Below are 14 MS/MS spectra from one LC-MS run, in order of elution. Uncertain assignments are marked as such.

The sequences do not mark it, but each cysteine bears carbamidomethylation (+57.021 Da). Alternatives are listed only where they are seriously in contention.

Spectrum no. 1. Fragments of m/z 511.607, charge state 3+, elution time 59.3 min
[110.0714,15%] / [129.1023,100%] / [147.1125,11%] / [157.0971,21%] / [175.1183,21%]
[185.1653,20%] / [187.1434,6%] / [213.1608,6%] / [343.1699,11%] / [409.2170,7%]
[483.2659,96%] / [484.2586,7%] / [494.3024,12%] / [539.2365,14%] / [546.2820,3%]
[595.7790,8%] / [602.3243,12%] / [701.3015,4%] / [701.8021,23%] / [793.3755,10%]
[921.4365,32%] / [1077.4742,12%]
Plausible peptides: {"KLVLSTNNDHAYR isolated at M+2": 0.90}
Assignments: [(110.0714, "H immonium"), (175.1183, "y1"), (409.2170, "y3"), (484.2586, "b9-H2O^2"), (539.2365, "y9^2"), (546.2820, "y4"), (595.7790, "y10^2"), (1077.4742, "y9")]

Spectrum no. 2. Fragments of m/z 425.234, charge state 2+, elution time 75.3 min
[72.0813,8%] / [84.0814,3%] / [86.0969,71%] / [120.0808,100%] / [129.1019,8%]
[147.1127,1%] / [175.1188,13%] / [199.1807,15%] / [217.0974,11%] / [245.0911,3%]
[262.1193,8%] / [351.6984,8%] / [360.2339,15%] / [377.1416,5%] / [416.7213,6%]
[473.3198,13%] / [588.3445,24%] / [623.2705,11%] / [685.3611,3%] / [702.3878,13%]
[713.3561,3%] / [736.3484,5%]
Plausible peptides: {"FNDLGKR": 0.99}
Assignments: [(84.0814, "K-NH3 immonium"), (86.0969, "L/I immonium"), (120.0808, "F immonium"), (175.1188, "y1"), (245.0911, "b2-NH3"), (262.1193, "b2"), (351.6984, "y6^2"), (360.2339, "y3"), (377.1416, "b3"), (416.7213, "parent-NH3^2"), (473.3198, "y4"), (588.3445, "y5"), (685.3611, "y6-NH3"), (702.3878, "y6")]

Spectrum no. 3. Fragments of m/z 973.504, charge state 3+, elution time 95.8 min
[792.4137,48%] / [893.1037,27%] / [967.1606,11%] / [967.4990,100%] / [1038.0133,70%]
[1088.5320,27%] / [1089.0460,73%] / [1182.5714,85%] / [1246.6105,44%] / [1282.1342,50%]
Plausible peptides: {"KLLAQGMTGPEAHPLSRPSQVEGEAASR isolated at M+1": 0.60, "something unlisted": 0.40}
Assignments: [(792.4137, "y15^2"), (967.1606, "parent-H2O^3"), (967.4990, "parent-NH3^3"), (1038.0133, "y20^2"), (1088.5320, "y21^2"), (1182.5714, "y23^2"), (1246.6105, "y24^2"), (1282.1342, "y25^2")]

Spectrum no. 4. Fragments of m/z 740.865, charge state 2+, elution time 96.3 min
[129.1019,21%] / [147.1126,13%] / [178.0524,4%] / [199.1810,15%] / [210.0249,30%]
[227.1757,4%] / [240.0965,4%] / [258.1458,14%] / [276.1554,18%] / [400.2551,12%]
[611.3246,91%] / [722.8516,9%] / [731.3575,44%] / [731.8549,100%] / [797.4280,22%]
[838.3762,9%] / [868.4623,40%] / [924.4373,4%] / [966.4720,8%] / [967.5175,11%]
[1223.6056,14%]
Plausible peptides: {"QQGTVKWFNDEK isolated at M+1": 0.90}
Assignments: [(129.1019, "y1-H2O"), (147.1126, "y1"), (240.0965, "b2-NH3"), (258.1458, "y2-H2O"), (276.1554, "y2"), (731.3575, "parent-H2O^2"), (731.8549, "parent-NH3^2"), (838.3762, "y6"), (966.4720, "y7"), (1223.6056, "y10")]

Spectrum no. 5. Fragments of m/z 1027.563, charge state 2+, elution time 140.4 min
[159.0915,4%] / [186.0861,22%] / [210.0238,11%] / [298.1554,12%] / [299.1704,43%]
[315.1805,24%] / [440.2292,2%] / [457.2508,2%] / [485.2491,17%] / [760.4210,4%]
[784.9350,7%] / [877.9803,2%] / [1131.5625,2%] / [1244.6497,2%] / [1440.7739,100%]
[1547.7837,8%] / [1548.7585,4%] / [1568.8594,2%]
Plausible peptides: {"ANIWKPVLQQDVATQSVR isolated at M+1": 0.55, "ANIWKPVLEQNVATQSVR isolated at M+1": 0.35}
Assignments (first sequence): [(159.0915, "W immonium"), (186.0861, "b2"), (299.1704, "b3"), (315.1805, "int(WK)"), (457.2508, "a4"), (485.2491, "b4"), (760.4210, "y7"), (784.9350, "y14^2"), (877.9803, "y15^2"), (1131.5625, "y10"), (1244.6497, "y11"), (1440.7739, "y13"), (1547.7837, "b14-NH3"), (1568.8594, "y14")]

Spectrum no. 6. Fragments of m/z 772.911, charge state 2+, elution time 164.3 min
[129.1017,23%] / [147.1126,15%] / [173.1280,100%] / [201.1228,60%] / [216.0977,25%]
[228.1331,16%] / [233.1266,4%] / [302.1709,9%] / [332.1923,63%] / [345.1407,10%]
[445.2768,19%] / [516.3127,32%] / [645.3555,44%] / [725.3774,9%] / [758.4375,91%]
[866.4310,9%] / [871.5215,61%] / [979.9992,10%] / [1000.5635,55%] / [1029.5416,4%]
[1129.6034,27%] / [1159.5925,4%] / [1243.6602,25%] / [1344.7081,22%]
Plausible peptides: {"SLTNEQ(+0.98)IIEAIGQK": 0.99}
Assignments: [(129.1017, "y1-H2O"), (147.1126, "y1"), (173.1280, "a2"), (201.1228, "b2"), (216.0977, "int(TN)"), (302.1709, "b3"), (332.1923, "y3"), (345.1407, "int(TNE)"), (445.2768, "y4"), (516.3127, "y5"), (645.3555, "y6"), (758.4375, "y7"), (871.5215, "y8"), (1000.5635, "y9"), (1129.6034, "y10"), (1243.6602, "y11"), (1344.7081, "y12")]

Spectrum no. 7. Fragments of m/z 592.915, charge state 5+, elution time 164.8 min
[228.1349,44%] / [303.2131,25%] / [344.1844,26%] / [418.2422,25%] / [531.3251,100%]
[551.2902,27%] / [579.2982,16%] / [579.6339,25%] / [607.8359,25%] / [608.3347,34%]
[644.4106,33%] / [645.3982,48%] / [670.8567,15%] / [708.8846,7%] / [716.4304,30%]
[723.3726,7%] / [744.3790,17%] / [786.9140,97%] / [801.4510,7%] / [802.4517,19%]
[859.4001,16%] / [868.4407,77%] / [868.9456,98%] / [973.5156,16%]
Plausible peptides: no peptide assigned

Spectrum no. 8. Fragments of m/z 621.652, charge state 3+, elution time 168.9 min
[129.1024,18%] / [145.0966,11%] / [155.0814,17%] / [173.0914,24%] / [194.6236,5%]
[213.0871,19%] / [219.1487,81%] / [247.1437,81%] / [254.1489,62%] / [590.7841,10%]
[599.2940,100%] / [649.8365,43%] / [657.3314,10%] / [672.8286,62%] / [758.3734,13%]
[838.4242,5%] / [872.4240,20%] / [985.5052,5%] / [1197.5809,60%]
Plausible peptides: {"ATVFVFPDLNTGNTTHK isolated at M+1": 0.90}
Assignments: [(129.1024, "y1-H2O"), (145.0966, "a2"), (155.0814, "b2-H2O"), (173.0914, "b2"), (213.0871, "int(PD)"), (219.1487, "int(VF-CO)"), (247.1437, "int(VF)"), (254.1489, "b3-H2O"), (590.7841, "y11-NH3^2"), (599.2940, "y11^2"), (657.3314, "y6"), (672.8286, "y12^2"), (758.3734, "y7"), (872.4240, "y8"), (985.5052, "y9"), (1197.5809, "y11")]

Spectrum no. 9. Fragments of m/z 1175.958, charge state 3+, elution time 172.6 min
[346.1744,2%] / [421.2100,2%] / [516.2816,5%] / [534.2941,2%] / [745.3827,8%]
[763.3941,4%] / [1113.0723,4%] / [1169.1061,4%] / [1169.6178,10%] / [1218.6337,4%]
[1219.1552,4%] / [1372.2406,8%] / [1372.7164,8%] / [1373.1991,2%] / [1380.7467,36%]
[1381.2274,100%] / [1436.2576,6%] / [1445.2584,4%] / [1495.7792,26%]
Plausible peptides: {"YTVGLTQPQVVIIN(+0.98)NAGTAHVGEFGGPDKIVEAK isolated at M+2": 0.20, "YTVGLTQPQVVIINN(+0.98)AGTAHVGEFGGPDKIVEAK isolated at M+2": 0.20, "YTVGLTQPQ(+0.98)VVIINNAGTAHVGEFGGPDKIVEAK isolated at M+2": 0.15, "something unlisted": 0.45}
Assignments (first sequence): [(346.1744, "b3-H2O"), (421.2100, "b4"), (516.2816, "b5-H2O"), (534.2941, "b5"), (745.3827, "b7-H2O"), (763.3941, "b7"), (1113.0723, "y22^2"), (1169.6178, "y23^2"), (1219.1552, "y24^2"), (1372.2406, "y27-H2O^2"), (1372.7164, "y27-NH3^2"), (1381.2274, "y27^2"), (1436.2576, "y28-H2O^2"), (1445.2584, "y28^2"), (1495.7792, "y29^2")]

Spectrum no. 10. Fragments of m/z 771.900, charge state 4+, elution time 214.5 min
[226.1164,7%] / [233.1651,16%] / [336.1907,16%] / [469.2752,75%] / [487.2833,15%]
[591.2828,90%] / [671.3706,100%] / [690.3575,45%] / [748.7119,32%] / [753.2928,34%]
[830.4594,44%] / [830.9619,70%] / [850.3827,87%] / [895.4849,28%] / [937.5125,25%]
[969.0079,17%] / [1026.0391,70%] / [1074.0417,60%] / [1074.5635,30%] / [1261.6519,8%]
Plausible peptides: {"VGDIIAEDQVVADVMTDKATVEIPSPVSGK isolated at M+1": 0.60, "something unlisted": 0.40}
Assignments: [(336.1907, "y7^2"), (469.2752, "y5-H2O"), (487.2833, "y5"), (671.3706, "y7"), (895.4849, "y9-H2O")]

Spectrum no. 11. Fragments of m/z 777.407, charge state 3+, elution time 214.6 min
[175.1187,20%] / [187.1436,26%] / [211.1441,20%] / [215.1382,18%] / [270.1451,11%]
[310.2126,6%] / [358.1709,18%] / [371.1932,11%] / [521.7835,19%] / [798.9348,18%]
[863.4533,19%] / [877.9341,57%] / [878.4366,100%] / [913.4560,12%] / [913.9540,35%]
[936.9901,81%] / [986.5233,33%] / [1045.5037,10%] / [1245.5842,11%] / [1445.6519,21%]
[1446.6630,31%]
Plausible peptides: {"TGAQVFEAAAIIDLPELDGSRR isolated at M+1": 0.65, "TGAEVFEAAAIIDLPELDGSRR": 0.20}
Assignments (first sequence): [(175.1187, "y1"), (358.1709, "b4"), (521.7835, "y9^2"), (798.9348, "y15^2"), (863.4533, "y16^2"), (936.9901, "y17^2"), (986.5233, "y18^2")]

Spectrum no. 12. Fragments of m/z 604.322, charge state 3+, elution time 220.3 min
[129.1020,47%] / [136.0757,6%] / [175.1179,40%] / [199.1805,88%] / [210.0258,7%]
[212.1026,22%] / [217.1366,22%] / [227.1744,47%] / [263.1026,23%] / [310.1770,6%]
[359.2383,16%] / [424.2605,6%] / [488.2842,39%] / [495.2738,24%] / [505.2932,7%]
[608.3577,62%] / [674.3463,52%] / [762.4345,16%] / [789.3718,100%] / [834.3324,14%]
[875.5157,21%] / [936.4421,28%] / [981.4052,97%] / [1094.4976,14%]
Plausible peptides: {"MLLHIPGLFDADELAR": 0.65, "MLLHIPGLFDEGELAR": 0.35}
Assignments (first sequence): [(175.1179, "y1"), (199.1805, "int(LL-CO)"), (217.1366, "a2"), (227.1744, "int(LL)"), (263.1026, "int(FD)"), (359.2383, "y3"), (488.2842, "y4"), (495.2738, "b4"), (608.3577, "b5"), (674.3463, "y6"), (762.4345, "b7"), (789.3718, "y7"), (875.5157, "b8"), (936.4421, "y8")]

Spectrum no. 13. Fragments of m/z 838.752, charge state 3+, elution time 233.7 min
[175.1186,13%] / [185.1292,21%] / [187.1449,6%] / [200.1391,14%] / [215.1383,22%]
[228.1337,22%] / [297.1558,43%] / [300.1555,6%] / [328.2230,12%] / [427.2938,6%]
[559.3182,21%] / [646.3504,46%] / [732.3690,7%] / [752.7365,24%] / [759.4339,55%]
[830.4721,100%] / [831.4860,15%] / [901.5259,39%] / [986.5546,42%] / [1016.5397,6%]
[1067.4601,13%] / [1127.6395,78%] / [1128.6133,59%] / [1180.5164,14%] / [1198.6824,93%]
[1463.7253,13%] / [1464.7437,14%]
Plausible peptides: {"NAFNYRDGELFAEGVALSAIAER isolated at M+1": 0.90}
Assignments: [(175.1186, "y1"), (228.1337, "int(GVA)"), (300.1555, "int(GEL)"), (559.3182, "y5"), (646.3504, "y6"), (759.4339, "y7"), (830.4721, "y8"), (986.5546, "y10"), (1067.4601, "b9")]

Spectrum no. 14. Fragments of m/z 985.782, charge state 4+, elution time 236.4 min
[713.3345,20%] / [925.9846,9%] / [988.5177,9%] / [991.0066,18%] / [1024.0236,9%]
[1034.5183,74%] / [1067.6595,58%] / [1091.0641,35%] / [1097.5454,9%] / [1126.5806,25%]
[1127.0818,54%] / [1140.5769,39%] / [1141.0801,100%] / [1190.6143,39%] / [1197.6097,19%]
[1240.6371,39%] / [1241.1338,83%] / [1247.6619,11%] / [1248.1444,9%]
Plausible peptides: {"VIKPGPVQMAGPTAVLQALSMSGGLDKFADESEIKVVR isolated at M+1": 0.60, "something unlisted": 0.40}
Assignments: [(991.0066, "y18^2"), (1034.5183, "y19^2"), (1091.0641, "y20^2"), (1126.5806, "y21^2"), (1127.0818, "y21^2+i"), (1190.6143, "y22^2")]

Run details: The sample analysed here came from Pseudomonas putida KT2440. The sample: strain: PaW85 (KT2440 isogenic); material: whole cells; genotype: truA deletion; medium: M9 glucose + casamino acids; time: mid-log phase. Digestion enzyme: trypsin. The spectra were recorded on LTQ Orbitrap XL.